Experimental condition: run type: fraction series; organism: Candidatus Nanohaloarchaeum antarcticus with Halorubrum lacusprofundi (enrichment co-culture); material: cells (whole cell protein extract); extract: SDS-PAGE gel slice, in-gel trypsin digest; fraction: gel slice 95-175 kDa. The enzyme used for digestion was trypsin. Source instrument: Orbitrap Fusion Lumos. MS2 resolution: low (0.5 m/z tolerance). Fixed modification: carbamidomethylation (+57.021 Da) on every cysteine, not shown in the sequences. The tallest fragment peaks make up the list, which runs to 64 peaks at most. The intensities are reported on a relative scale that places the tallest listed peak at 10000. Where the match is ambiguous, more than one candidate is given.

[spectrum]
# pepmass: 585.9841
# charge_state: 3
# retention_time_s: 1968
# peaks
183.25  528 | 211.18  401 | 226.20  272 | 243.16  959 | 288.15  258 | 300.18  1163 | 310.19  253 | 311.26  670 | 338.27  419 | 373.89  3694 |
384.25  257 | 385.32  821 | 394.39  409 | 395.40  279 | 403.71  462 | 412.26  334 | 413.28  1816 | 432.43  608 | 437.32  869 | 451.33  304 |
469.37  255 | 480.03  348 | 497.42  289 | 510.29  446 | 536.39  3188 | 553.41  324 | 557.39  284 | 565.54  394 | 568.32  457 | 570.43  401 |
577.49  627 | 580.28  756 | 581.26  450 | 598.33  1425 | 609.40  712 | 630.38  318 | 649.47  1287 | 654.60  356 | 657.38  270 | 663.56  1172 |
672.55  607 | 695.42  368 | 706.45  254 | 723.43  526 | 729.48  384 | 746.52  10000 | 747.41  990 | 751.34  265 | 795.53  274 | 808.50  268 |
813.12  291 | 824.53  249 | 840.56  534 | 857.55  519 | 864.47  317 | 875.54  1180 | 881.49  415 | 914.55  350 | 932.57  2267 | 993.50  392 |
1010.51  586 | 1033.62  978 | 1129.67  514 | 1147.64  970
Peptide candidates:
- NQGIPVNTGEPIVVYR | almost certain
Modifications: none
Calculated monoisotopic mass: 1754.9315 Da
Bonds covered: 13 of 15
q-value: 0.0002
Observed mass: 1754.930 Da
Peak annotations:
- 226.20: b2-NH3
- 243.16: b2
- 300.18: b3
- 338.27: y2
- 373.89: y6 2+
- 385.32: a4
- 413.28: b4
- 437.32: y3
- 510.29: b5
- 536.39: y4
- 609.40: b6
- 649.47: y5
- 663.56: y12-H2O 2+
- 672.55: y12 2+
- 695.42: a7
- 706.45: b7-NH3
- 723.43: b7
- 746.52: y6
- 747.41: y6 13C
- 824.53: b8
- 857.55: y7-H2O
- 864.47: b9-NH3
- 875.54: y7
- 881.49: b9
- 914.55: y8-H2O
- 932.57: y8
- 993.50: b10-NH3
- 1010.51: b10
- 1033.62: y9
- 1129.67: y10-H2O
- 1147.64: y10